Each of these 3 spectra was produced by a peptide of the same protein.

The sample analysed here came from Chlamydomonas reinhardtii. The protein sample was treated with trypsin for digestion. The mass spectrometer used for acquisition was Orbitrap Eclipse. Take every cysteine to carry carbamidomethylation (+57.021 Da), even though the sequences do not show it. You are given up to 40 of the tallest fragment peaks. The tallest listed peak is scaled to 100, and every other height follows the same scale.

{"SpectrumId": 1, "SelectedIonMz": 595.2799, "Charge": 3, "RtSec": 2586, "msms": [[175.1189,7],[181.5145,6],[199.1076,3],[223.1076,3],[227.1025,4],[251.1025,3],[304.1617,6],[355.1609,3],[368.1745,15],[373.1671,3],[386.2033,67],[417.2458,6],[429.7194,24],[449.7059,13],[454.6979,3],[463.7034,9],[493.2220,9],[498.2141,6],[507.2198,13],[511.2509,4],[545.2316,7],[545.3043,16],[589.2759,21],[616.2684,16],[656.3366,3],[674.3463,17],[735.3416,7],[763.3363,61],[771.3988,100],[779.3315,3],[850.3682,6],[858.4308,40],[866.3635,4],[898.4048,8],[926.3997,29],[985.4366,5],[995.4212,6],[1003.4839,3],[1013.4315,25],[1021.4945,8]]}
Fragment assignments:
| m/z | ion |
|---|---|
| 175.1189 | y1 |
| 199.1076 | int. PE-CO |
| 223.1076 | int. YS-CO |
| 227.1025 | int. PE |
| 251.1025 | int. YS |
| 304.1617 | y2 |
| 355.1609 | int. PEQ |
| 373.1671 | b7-H2O^2+ |
| 386.2033 | y6^2+ |
| 417.2458 | y3 |
| 429.7194 | y7^2+ |
| 454.6979 | b8-H2O^2+ |
| 463.7034 | b8^2+ |
| 498.2141 | b9-H2O^2+ |
| 507.2198 | b9^2+ |
| 511.2509 | y8^2+ |
| 545.2316 | b5 |
| 545.3043 | y4 |
| 589.2759 | prec-H2O^3+ |
| 616.2684 | b6 |
| 656.3366 | y5-H2O |
| 674.3463 | y5 |
| 735.3416 | a7 |
| 763.3363 | b7 |
| 771.3988 | y6 |
| 858.4308 | y7 |
| 898.4048 | a8 |
| 926.3997 | b8 |
| 985.4366 | a9 |
| 995.4212 | b9-H2O |
| 1003.4839 | y8-H2O |
| 1013.4315 | b9 |
| 1021.4945 | y8 |
Interpretation: TDRGDAFYSPEQLER
Certainty: 99%

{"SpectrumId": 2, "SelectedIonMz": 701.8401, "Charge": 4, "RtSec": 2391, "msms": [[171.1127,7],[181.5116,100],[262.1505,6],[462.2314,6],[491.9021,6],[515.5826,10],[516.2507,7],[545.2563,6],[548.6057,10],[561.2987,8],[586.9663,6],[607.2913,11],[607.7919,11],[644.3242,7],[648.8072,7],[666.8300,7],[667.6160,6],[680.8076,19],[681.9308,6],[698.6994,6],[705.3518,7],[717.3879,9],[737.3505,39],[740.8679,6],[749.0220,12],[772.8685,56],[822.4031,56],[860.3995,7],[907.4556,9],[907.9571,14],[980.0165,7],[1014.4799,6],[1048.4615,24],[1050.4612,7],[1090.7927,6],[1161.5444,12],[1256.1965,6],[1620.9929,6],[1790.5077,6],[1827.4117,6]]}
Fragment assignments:
| m/z | ion |
|---|---|
| 171.1127 | int. GI |
| 262.1505 | y2 |
| 462.2314 | y4 |
| 491.9021 | y13^3+ |
| 515.5826 | y14^3+ |
| 545.2563 | b5 |
| 548.6057 | y15^3+ |
| 561.2987 | y5 |
| 607.2913 | y11^2+ |
| 607.7919 | y11^2+ M+1 |
| 644.3242 | b6 |
| 648.8072 | y12-CH4SO^2+ |
| 680.8076 | y12^2+ |
| 705.3518 | y13-CH4SO^2+ |
| 717.3879 | y7 |
| 737.3505 | y13^2+ |
| 740.8679 | y14-CH4SO^2+ |
| 772.8685 | y14^2+ |
| 822.4031 | y15^2+ |
| 860.3995 | b8 |
| 907.4556 | y17^2+ |
| 907.9571 | y17^2+ M+1 |
| 1014.4799 | y9 |
| 1048.4615 | b10 |
| 1161.5444 | b11 |
Interpretation: STINEVTDMGIVALM[+15.9949]AQCHGVVAESR
Certainty: 99%

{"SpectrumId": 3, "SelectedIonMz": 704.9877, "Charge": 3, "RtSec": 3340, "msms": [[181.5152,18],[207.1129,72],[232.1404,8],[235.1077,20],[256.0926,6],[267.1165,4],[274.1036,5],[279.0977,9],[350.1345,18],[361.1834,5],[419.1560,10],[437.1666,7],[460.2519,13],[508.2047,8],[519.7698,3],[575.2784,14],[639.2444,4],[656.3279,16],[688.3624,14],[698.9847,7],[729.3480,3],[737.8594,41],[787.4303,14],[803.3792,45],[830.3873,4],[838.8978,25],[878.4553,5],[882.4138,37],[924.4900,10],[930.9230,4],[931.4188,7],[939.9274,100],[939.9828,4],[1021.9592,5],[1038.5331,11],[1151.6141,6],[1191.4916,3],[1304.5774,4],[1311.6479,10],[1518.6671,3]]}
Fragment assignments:
| m/z | ion |
|---|---|
| 207.1129 | a2 |
| 232.1404 | y2 |
| 235.1077 | b2 |
| 256.0926 | int. DSA-H2O |
| 274.1036 | int. DSA |
| 279.0977 | int. YD |
| 350.1345 | b3 |
| 361.1834 | y3 |
| 419.1560 | b4-H2O |
| 437.1666 | b4 |
| 460.2519 | y4 |
| 508.2047 | b5 |
| 519.7698 | y9^2+ |
| 575.2784 | y5 |
| 639.2444 | b6 |
| 656.3279 | y11^2+ |
| 688.3624 | y6 |
| 698.9847 | prec-H2O^3+ |
| 729.3480 | y12-NH3^2+ |
| 737.8594 | y12^2+ |
| 787.4303 | y7 |
| 803.3792 | y13^2+ |
| 830.3873 | y14-NH3^2+ |
| 838.8978 | y14^2+ |
| 882.4138 | y15^2+ |
| 924.4900 | y8 |
| 930.9230 | y16-H2O^2+ |
| 931.4188 | y16-NH3^2+ |
| 939.9274 | y16^2+ |
| 1038.5331 | y9 |
| 1151.6141 | y10 |
| 1311.6479 | y11 |
Interpretation: AYDSAMYCLNHVIDVEGR
Certainty: 99%

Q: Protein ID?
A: Uncharacterized protein (CHLRE_17g740261v5, A0A2K3CRP4).

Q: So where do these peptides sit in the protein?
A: STINEVTDMGIVALMAQCHGVVAESR (359-384), TDRGDAFYSPEQLER (413-427), AYDSAMYCLNHVIDVEGR (456-473).

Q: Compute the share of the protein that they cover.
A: 59 of the 810 residues, or 7%.